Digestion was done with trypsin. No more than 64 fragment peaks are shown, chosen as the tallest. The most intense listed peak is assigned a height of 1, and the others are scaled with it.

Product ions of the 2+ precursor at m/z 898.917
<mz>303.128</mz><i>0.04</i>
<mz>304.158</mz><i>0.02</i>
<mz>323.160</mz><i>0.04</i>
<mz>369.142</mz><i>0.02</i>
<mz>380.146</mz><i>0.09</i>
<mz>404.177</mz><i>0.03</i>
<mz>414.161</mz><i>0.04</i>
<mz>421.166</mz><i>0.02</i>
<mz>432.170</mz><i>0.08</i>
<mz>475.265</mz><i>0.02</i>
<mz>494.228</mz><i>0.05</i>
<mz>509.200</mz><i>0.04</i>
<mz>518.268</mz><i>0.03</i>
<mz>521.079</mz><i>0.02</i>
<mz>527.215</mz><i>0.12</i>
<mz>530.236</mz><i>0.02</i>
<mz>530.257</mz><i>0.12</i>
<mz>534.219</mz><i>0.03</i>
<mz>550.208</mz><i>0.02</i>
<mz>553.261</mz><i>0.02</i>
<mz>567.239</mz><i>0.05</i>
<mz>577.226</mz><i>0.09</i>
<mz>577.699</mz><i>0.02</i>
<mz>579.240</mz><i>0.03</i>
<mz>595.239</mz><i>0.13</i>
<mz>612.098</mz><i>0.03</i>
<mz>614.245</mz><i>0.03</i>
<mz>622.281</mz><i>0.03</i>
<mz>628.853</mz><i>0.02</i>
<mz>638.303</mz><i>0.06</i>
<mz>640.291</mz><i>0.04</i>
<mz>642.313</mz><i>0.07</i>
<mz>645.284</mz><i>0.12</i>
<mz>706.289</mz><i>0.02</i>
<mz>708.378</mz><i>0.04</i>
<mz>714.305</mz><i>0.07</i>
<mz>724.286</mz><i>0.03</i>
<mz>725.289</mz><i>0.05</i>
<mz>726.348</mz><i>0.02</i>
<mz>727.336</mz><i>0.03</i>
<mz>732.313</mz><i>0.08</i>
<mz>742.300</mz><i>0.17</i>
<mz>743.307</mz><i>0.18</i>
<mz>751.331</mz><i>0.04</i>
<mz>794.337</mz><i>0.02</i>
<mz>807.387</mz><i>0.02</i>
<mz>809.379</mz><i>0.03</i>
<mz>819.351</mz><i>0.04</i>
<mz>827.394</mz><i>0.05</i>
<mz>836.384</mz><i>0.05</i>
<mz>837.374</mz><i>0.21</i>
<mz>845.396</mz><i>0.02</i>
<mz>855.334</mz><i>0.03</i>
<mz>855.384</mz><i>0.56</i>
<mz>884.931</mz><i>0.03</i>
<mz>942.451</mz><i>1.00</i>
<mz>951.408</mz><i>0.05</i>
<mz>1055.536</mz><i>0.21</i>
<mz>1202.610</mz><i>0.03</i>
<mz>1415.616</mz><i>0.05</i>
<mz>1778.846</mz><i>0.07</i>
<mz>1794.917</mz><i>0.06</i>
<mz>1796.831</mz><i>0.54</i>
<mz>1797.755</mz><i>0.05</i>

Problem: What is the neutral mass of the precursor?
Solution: 1795.819 Da [(m/z − 1.00728) × 2].

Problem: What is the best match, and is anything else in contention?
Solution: SQSEYFIPISDPEER
Conf.: 99%

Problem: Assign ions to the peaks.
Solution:
- b3, 303.128
- y2, 304.158
- int(SEY), 380.146
- a4, 404.177
- b4-H2O, 414.161
- b4, 432.170
- int(SEYF), 527.215
- y4, 530.257
- int(EYFI), 553.261
- a5, 567.239
- b5-H2O, 577.226
- b5, 595.239
- y5, 645.284
- y6-H2O, 714.305
- b6-H2O, 724.286
- b6-NH3, 725.289
- y6, 732.313
- b6, 742.300
- y7-H2O, 827.394
- b7-H2O, 837.374
- y7, 845.396
- b7, 855.384
- y8, 942.451
- y9, 1055.536
- y10, 1202.610
- p, 1796.831

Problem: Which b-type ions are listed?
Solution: b3, b4, b5, b6 and b7.